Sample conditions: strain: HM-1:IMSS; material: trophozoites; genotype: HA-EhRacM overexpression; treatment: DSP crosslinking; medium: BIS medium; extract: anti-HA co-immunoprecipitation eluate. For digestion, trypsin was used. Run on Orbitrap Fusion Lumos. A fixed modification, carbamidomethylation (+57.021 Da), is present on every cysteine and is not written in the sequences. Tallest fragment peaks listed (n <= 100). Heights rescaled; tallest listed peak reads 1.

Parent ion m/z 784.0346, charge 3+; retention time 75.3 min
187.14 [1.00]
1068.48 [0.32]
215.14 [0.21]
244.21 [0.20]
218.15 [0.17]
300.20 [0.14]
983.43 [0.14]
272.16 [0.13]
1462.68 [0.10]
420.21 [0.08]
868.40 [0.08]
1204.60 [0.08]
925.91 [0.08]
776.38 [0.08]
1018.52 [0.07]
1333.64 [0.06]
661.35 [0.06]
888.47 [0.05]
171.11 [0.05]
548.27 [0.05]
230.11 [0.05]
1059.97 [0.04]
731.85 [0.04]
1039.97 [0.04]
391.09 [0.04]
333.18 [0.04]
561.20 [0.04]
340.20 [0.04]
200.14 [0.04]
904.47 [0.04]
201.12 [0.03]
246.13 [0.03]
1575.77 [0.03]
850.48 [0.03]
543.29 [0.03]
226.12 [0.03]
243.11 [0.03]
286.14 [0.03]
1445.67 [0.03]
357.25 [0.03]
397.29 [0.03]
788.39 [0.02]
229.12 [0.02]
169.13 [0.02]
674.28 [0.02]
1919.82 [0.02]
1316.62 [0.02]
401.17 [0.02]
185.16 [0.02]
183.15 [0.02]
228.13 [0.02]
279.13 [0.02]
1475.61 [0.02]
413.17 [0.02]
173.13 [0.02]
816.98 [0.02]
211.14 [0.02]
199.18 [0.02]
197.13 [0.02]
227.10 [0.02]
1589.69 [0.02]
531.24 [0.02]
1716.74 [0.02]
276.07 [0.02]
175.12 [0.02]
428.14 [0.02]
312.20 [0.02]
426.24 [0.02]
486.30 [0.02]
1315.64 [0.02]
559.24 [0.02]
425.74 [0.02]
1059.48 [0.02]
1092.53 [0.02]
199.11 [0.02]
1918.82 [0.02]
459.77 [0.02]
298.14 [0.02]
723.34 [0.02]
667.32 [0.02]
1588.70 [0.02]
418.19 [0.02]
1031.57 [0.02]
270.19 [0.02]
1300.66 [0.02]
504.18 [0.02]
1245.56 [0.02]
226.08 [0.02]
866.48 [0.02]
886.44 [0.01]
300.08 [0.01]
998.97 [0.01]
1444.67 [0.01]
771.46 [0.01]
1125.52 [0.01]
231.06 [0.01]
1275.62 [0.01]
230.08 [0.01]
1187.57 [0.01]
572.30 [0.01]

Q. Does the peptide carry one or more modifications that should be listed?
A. Nope.

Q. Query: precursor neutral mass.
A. 2349.082 Da, found by subtracting 1.00728 from the m/z and multiplying the difference by 3.

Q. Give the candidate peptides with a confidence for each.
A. TLGLDDCIEEWNKDLQSDAK (prob. 99%)

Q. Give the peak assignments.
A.
m/z 187.14: a2
m/z 1068.48: y18(2+)
m/z 215.14: b2
m/z 218.15: y2
m/z 983.43: y16(2+)
m/z 272.16: b3
m/z 1462.68: y12
m/z 420.21: y4
m/z 868.40: y14(2+)
m/z 1204.60: y10
m/z 925.91: y15(2+)
m/z 776.38: y7
m/z 1018.52: y9
m/z 1333.64: y11
m/z 661.35: y6
m/z 171.11: internal LG
m/z 548.27: y5
m/z 1059.97: y18-17(2+)
m/z 731.85: y12(2+)
m/z 1039.97: y17(2+)
m/z 391.09: internal DDC
m/z 333.18: y3
m/z 200.14: y2-18
m/z 904.47: y8
m/z 201.12: y2-17
m/z 1575.77: y13
m/z 286.14: internal GLD
m/z 1445.67: y12-17
m/z 788.39: y13(2+)
m/z 229.12: internal LD
m/z 1316.62: y11-17
m/z 401.17: internal GLDD
m/z 197.13: b2-18
m/z 531.24: y5-17
m/z 276.07: internal DC
m/z 1315.64: y11-18
m/z 1059.48: y18-18(2+)
m/z 723.34: y12-17(2+)
m/z 667.32: y11(2+)
m/z 504.18: internal LDDC
m/z 1444.67: y12-18
m/z 231.06: internal DD
m/z 1187.57: y10-17